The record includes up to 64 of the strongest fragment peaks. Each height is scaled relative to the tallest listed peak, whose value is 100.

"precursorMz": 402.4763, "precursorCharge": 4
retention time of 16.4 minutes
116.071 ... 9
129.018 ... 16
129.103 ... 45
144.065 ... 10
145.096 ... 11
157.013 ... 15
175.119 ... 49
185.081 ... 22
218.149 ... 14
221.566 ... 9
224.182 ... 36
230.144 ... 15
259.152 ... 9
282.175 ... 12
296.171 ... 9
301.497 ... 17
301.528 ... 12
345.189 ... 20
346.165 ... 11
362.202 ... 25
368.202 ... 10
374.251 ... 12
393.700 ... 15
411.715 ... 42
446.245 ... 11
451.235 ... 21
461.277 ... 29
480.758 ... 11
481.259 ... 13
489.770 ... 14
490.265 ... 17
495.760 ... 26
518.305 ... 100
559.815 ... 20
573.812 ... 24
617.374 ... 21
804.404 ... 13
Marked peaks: 175.12 [y1], 230.14 [y7+++], 296.17 [b5++], 368.20 [b7++], 374.25 [y3], 411.72 [b8++], 451.24 [b9-H2O++], 495.76 [b10++], 518.31 [y5], 617.37 [y6], 804.40 [b8-H2O]
Plausible peptides: {"ISRPHGSSPAVGSAKR": "99%"}
Formula: C67H115N25O21 | Calculated monoisotopic mass: 1605.8699 Da | Mass error: +3.8 ppm | Backbone bonds with an ion: 8 of 15 | Measured neutral mass: 1605.876 Da | Order taken from the database: I1-H5, G6-S7, G12-S13, A14-K15

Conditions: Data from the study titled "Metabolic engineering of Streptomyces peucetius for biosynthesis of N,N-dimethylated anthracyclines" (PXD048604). Species of origin: Streptomyces peucetius subsp. caesius. Enzyme: trypsin. Instrument: Q Exactive HF (fragmentation by HCD).